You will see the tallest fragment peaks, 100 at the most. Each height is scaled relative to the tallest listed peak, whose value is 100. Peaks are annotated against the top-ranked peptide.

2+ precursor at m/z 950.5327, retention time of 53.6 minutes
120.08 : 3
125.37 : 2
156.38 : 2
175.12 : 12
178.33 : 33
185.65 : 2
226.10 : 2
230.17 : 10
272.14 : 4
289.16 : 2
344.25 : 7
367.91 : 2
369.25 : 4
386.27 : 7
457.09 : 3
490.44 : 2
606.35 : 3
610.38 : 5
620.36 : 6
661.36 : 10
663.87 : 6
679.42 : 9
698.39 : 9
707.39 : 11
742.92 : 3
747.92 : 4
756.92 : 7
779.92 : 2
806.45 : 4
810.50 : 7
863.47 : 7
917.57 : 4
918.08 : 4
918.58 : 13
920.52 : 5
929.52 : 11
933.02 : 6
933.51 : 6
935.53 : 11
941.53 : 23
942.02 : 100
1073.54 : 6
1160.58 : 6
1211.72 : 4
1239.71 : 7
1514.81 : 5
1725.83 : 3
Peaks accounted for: y1 (175.12) | cleaved tag (230.17) | y2-NH3 (272.14) | y2 (289.16) | b1 (386.27) | b3-NH3 (610.38) | b8²⁺ (620.36) | y6 (661.36) | b9²⁺ (663.87) | b10-H2O²⁺ (698.39) | b10²⁺ (707.39) | b11-H2O²⁺ (747.92) | b11²⁺ (756.92) | b12²⁺ (806.45) | b5-NH3 (810.50) | b13²⁺ (863.47) | precursor-H2O²⁺ (941.53) | precursor-NH3²⁺ (942.02) | y9 (1073.54) | y10 (1160.58) | b8 (1239.71) | y13 (1514.81)
Candidate sequences:
  (+229.16)-RLQLSPWESSVVNR 99%
Molecular formula: C81[13C]4H139N24[15N]O24 | Calculated mass: 1899.0529 Da | Precursor mass error: -1.1 ppm | Bonds covered: 9 of 13 | Measured neutral mass: 1899.051 Da | Order taken from the database: L2-L4, P6-E8

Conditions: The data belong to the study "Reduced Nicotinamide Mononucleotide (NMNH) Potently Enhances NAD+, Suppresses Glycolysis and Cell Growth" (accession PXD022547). In terms of species, the sample is from Homo sapiens. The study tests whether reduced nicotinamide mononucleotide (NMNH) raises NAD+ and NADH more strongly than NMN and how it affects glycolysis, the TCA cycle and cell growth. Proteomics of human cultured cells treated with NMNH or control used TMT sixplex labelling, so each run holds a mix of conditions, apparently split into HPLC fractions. Experimental condition: material: cultured cells. Peptides were generated by digestion with trypsin. Setup: Orbitrap Fusion Lumos, HCD.